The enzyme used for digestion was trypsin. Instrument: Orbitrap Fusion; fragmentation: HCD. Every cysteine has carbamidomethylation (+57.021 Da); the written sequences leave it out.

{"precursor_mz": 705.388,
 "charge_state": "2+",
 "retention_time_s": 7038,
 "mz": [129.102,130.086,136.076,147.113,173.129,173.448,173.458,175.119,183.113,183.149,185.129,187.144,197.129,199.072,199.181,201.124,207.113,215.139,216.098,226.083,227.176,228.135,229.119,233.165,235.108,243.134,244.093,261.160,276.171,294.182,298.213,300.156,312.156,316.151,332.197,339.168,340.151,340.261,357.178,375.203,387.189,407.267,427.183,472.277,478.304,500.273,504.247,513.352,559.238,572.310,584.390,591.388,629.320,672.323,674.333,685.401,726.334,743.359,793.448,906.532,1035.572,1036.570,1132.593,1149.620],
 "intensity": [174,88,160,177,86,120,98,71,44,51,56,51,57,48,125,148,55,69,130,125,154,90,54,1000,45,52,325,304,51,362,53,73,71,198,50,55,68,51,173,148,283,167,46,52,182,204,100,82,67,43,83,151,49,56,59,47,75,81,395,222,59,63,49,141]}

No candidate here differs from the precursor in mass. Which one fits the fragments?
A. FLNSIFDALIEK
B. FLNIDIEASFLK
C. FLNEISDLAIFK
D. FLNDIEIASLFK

The peptide is FLNEISDLAIFK (C). Matching the b and y ions to the spectrum gives 5 for A, 6 for B, 12 for C and 7 for D.

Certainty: near certain, 99%
Peak labels: 147.113 [y1], 294.182 [y2], 407.267 [y3], 478.304 [y4], 591.388 [y5], 793.448 [y7], 906.532 [y8], 1035.572 [y9], 1149.620 [y10], 261.160 [b2], 375.203 [b3], 504.247 [b4], 129.102 [y1-H2O], 130.086 [y1-NH3], 276.171 [y2-H2O], 1132.593 [y10-NH3], 233.165 [a2], 173.129 [int. IS-CO], 183.113 [int. IS-H2O], 185.129 [int. LA], 201.124 [int. IS], 215.139 [int. EI-CO], 216.098 [int. NE-CO], 226.083 [int. NE-H2O], 228.135 [int. LN], 229.119 [int. DL], 243.134 [int. EI], 244.093 [int. NE], 298.213 [int. LAI], 300.156 [int. DLA], 316.151 [int. ISD], 332.197 [int. AIF], 339.168 [int. LNE-H2O], 357.178 [int. LNE], 387.189 [int. SDLA], 1036.570 [y9+i]